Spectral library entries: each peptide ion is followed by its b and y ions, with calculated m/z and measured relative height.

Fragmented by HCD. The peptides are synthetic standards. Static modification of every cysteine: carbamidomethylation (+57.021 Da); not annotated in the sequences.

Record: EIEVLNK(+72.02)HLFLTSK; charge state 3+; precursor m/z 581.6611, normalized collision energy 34
147.113 999 y1
234.145 812 y2
243.134 830 b2
298.176 169 y5^2
335.193 663 y3
372.177 61 b3
423.248 125 y7^2
448.277 334 y4
523.306 357 y8^2
580.327 774 y9^2
595.345 538 y5
636.869 991 y10^2
686.403 310 y11^2
708.429 490 y6
750.925 171 y12^2
845.488 810 y7
1035.547 116 b8
1045.604 217 y8
1159.647 284 y9
1272.731 138 y10

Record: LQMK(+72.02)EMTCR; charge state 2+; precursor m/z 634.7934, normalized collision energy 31
175.119 457 y1
242.150 999 b2
287.157 49 b4^2
373.190 132 b3
547.738 14 b8^2
578.251 9 y8^2
702.349 36 b5
833.390 8 b6
1027.437 63 y7

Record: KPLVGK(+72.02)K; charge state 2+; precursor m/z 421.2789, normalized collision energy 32
147.113 175 y1
308.705 6 y5^2
339.239 32 b3
347.229 50 y2
348.226 5 b6^2
357.231 492 y6^2
404.250 239 y3
438.307 41 b4
495.329 27 b5
503.319 285 y4
616.403 262 y5
695.445 69 b6
713.456 999 y6

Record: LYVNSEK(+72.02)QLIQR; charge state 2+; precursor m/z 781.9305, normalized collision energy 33
175.119 230 y1
277.155 663 b2
303.178 283 y2
376.223 54 b3
416.262 257 y3
429.264 8 y6^2
490.266 28 b4
529.346 188 y4
577.298 12 b5
594.323 17 y9^2
643.857 10 y10^2
657.404 283 y5
857.520 414 y6
986.563 269 y7
1034.515 10 b8
1073.595 553 y8
1147.599 11 b9
1187.638 999 y9
1286.706 595 y10
1449.770 40 y11

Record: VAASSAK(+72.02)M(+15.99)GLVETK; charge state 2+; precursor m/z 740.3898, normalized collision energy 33
147.113 352 y1
171.113 999 b2
242.150 287 b3
248.160 465 y2
329.182 111 b4
377.203 318 y3
416.214 32 b5
476.271 387 y4
497.268 102 y8^2
532.786 82 y9^2
576.302 57 y10^2
589.356 61 y5
646.377 422 y6
655.337 27 y12^2
793.412 469 y7
834.403 50 b8
993.529 332 y8
1004.508 118 b10
1064.566 326 y9
1151.598 333 y10
1238.630 299 y11
1309.667 217 y12
1380.704 33 y13

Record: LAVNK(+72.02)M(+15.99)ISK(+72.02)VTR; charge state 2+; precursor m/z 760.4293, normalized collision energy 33
175.119 235 y1
185.128 698 b2
276.167 361 y2
284.197 124 b3
375.235 288 y3
398.240 87 b4
461.755 11 y7^2
561.813 249 y8^2
575.351 289 y4
598.356 89 b5
618.834 156 y9^2
662.383 999 y5
668.369 39 y10^2
703.887 12 y11^2
745.391 32 b6
775.467 822 y6
922.503 753 y7
1122.619 363 y8
1236.662 539 y9
1335.730 132 y10
1406.767 22 y11

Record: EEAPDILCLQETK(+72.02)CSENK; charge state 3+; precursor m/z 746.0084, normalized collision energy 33
147.113 992 y1
259.092 591 b2
261.156 999 y2
330.130 497 b3
477.230 764 y4
655.293 583 b6
768.377 575 b7

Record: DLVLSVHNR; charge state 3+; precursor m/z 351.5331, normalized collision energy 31
175.119 117 y1
213.614 134 y3^2
229.118 277 b2
263.148 146 y4^2
289.162 122 y2
306.664 508 y5^2
328.187 27 b3
363.206 614 y6^2
412.741 383 y7^2
426.221 327 y3
441.271 1 b4
525.289 198 y4
612.321 999 y5
725.405 112 y6
824.474 2 y7